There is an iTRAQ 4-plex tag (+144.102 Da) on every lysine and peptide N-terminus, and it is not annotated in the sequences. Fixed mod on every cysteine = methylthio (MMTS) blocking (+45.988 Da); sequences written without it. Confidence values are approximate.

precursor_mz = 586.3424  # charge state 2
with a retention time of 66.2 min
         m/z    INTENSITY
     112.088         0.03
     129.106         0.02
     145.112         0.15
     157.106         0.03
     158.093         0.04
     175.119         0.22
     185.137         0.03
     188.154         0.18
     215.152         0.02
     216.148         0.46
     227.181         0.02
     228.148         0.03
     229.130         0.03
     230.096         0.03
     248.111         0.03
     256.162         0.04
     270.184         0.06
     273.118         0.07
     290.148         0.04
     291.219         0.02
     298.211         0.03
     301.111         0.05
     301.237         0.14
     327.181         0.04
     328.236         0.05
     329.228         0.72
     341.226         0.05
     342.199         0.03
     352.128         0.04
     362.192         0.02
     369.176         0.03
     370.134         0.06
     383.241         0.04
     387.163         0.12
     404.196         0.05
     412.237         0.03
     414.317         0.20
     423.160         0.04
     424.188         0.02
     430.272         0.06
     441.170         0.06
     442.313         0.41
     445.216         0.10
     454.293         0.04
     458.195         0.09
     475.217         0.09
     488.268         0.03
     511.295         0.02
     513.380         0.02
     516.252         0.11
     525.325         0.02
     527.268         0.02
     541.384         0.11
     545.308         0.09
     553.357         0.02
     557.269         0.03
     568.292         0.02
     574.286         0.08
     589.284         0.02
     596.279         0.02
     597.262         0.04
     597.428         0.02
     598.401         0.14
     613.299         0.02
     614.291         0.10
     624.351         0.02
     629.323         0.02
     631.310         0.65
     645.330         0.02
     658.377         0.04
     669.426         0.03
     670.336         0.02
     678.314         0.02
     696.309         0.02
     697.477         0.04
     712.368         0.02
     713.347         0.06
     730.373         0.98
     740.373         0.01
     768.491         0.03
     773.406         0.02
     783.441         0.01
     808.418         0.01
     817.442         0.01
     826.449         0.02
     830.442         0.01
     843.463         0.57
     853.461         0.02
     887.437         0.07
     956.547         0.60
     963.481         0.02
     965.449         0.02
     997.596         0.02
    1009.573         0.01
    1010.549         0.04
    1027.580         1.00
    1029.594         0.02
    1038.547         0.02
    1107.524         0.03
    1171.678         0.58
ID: ALIVGVANDR
ID confidence: 0.99
Alternatives: nothing close
Mods: only the fixed ones
Formula: C48[13C]3H90N15[15N]O15
Calculated monoisotopic mass: 1170.6843 Da
Error: -11.9 ppm
Taxon: Acidithiobacillus ferrooxidans
Precursor neutral mass: 1170.670 Da
Order not shown by the fragments: none
Fragment assignments:
730.373  y7
329.228  b2
631.310  y6
956.547  y9
843.463  y8
216.148  b1
442.313  b3
175.119  y1
414.317  a3
188.154  a1
301.237  a2
598.401  b5
387.163  y3-NH3
541.384  b4
614.291  y6-NH3
458.195  y4-NH3
475.217  y4
574.286  y5
273.118  y2-NH3
713.347  y7-NH3
404.196  y3
301.111  internal-AND
158.093  y1-NH3
697.477  b6
290.148  y2
157.106  y1-H2O
557.269  y5-NH3
712.368  y7-H2O
826.449  y8-NH3
613.299  y6-H2O
997.596  b9

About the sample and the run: Biological source: Acidithiobacillus ferrooxidans ATCC 53993. Sample details: strain: ATCC 53993; material: cells; itraq mix: control (114), adapted to 100 mM CdSO4 (115), 60 min shock in 75 mM CdSO4 (116). The digesting enzyme was trypsin. Spectrometer: TripleTOF 5600.